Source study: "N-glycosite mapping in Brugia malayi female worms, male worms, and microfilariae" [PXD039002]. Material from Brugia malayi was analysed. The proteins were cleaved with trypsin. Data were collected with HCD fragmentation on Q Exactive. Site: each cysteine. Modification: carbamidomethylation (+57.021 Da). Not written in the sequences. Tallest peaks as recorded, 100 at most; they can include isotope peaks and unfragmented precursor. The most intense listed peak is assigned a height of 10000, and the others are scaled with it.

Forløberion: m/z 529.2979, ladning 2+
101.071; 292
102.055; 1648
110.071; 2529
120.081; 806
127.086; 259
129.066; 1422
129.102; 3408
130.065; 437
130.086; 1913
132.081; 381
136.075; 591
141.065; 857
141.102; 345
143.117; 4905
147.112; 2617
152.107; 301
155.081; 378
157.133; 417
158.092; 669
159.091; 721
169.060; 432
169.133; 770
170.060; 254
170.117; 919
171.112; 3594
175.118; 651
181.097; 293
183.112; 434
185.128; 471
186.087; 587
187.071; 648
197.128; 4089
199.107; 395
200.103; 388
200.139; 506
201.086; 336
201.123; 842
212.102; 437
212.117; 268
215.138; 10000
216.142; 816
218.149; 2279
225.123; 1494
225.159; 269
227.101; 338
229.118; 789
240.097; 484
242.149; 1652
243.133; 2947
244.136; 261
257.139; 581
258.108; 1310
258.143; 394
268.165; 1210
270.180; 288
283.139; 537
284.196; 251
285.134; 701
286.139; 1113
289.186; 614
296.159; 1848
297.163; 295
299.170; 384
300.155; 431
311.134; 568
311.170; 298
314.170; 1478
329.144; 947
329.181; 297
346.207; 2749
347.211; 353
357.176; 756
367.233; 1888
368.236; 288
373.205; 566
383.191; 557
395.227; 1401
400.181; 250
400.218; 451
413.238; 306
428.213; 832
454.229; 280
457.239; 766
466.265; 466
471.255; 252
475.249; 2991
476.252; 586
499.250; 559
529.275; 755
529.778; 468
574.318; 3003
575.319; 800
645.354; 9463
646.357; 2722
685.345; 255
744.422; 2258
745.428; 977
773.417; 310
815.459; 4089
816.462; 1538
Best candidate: ELAVAVEGAAK
Certainty: 0.99
Also possible: -
Mass error: -0.3 ppm
Explained intensity: 74%
Bonds covered: 9 of 10
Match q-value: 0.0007
Residues the ladder does not order: E1-L2
Annotation: 101.071 int. GA-CO, 102.055 a1+, 129.066 int. GA, 129.102 y1-H2O+, 130.086 y1-NH3+, 143.117 int. AV-CO, 147.112 y1+, 157.133 int. LA-CO, 169.060 int. EG-H2O, 171.112 int. AV, 185.128 int. LA, 187.071 int. EG, 200.103 int. GAA, 200.139 y2-H2O+, 201.123 y2-NH3+, 215.138 a2+, 216.142 a2+ iso1, 218.149 y2+, 225.123 b2-H2O+, 229.118 int. VE, 240.097 int. EGA-H2O, 242.149 int. AVA, 243.133 b2+, 244.136 b2+ iso1, 258.108 int. EGA, 270.180 int. VAV, 284.196 int. LAV, 286.139 int. VEG, 289.186 y3+, 296.159 b3-H2O+, 297.163 b3-H2O+ iso1, 300.155 int. AVE, 314.170 b3+, 329.144 int. EGAA, 329.181 y4-NH3+, 346.207 y4+, 347.211 y4+ iso1, 357.176 int. AVEG, 395.227 b4-H2O+, 413.238 b4+, 457.239 y5-H2O+, 466.265 b5-H2O+, 475.249 y5+, 476.252 y5+ iso1, 574.318 y6+, 575.319 y6+ iso1, 645.354 y7+, 646.357 y7+ iso1, 744.422 y8+, 745.428 y8+ iso1, 815.459 y9+, 816.462 y9+ iso1